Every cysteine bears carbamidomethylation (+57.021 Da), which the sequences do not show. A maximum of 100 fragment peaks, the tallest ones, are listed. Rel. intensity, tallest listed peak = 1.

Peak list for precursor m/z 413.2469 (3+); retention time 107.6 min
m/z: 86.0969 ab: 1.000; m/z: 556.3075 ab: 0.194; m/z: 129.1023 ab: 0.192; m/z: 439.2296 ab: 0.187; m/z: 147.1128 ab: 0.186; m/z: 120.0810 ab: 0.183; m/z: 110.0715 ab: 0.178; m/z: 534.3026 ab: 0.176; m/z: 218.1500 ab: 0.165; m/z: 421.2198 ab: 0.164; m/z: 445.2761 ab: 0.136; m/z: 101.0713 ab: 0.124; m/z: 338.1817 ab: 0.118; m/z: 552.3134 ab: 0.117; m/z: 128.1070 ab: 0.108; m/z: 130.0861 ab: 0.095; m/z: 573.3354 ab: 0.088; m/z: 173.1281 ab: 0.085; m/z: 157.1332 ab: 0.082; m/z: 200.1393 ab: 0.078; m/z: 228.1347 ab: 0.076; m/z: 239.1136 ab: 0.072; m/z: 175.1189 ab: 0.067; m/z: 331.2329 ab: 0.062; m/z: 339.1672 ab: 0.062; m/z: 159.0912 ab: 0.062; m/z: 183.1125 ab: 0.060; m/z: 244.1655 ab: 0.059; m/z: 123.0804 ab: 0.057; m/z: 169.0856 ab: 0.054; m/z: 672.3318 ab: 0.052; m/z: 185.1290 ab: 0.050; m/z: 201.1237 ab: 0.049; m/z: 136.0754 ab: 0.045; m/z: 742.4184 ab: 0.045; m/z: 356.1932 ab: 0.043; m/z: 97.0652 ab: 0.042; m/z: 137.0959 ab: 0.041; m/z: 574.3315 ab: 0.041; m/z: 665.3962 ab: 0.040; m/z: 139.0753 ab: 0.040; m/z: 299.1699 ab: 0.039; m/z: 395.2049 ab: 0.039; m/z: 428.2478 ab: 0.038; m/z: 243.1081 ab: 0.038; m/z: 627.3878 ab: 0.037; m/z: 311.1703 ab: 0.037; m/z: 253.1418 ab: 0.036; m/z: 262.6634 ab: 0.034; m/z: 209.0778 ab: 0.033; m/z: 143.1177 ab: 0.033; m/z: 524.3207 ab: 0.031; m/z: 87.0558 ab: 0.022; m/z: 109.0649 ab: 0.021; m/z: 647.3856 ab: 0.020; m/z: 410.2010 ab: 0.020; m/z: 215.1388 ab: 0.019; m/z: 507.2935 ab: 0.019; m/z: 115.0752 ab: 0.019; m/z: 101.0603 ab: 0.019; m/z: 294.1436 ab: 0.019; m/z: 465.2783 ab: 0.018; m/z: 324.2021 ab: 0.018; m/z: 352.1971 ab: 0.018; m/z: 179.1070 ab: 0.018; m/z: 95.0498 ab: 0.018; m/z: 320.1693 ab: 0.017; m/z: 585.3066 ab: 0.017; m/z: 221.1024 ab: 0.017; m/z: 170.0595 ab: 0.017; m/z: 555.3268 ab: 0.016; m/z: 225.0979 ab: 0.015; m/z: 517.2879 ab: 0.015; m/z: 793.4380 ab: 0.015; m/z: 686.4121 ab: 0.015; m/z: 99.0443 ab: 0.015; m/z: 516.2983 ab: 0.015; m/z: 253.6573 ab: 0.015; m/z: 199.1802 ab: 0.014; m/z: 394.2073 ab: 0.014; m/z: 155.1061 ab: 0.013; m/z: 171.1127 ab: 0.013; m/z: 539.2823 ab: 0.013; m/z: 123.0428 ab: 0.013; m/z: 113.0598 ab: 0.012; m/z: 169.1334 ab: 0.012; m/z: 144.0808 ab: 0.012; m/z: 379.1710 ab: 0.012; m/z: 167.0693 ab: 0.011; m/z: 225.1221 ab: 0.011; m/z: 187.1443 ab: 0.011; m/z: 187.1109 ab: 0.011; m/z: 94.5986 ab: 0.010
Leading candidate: SIHTLLQNLAK
How sure: confident, 99%
Also possible: none in contention
Mods: none | Elemental formula: C55H96N16O16 | Calculated monoisotopic mass: 1236.7190 Da | Mass error: -0.1 ppm | Matched intensity: 71% | Bond coverage: 9 of 10 | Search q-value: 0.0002 | From protein: BDNF/NT-3 growth factors receptor (Ntrk2, P15209) | Position in protein: 801-811 | Order taken from the database: S1-I2
Annotation: 86.0969 = immonium L/I, 87.0558 = immonium N, 101.0713 = immonium Q, 110.0715 = immonium H, 129.1023 = y1-H2O+, 130.0861 = y1-NH3+, 147.1128 = y1+, 157.1332 = internal LA-CO, 173.1281 = a2+, 183.1125 = b2-H2O+, 185.1290 = internal LA, 187.1443 = internal TL-CO, 200.1393 = y2-H2O+, 201.1237 = b2+, 215.1388 = internal TL, 218.1500 = y2+, 221.1024 = internal HT-H2O, 228.1347 = internal NL, 239.1136 = internal HT, 243.1081 = internal QN, 299.1699 = internal NLA, 320.1693 = b3-H2O+, 331.2329 = y3+, 338.1817 = b3+, 352.1971 = internal IHT, 356.1932 = internal LQN, 421.2198 = b4-H2O+, 428.2478 = y4-NH3+, 439.2296 = b4+, 445.2761 = y4+, 465.2783 = internal IHTL, 524.3207 = a5+, 534.3026 = b5-H2O+, 552.3134 = b5+, 556.3075 = y5-NH3+, 573.3354 = y5+, 647.3856 = b6-H2O+, 665.3962 = b6+, 686.4121 = y6+

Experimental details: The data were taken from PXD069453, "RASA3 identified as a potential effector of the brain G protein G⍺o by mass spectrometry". The sample analysed here came from Mus musculus. Conditions of this sample: material: whole brain lysate immunoprecipitate; treatment: anti-Gαo IP, GTPγS; dose: 100 µM nucleotide; extract: gel plug in-gel tryptic digest. Digestion was done with trypsin. MS instrument: Q Exactive Plus.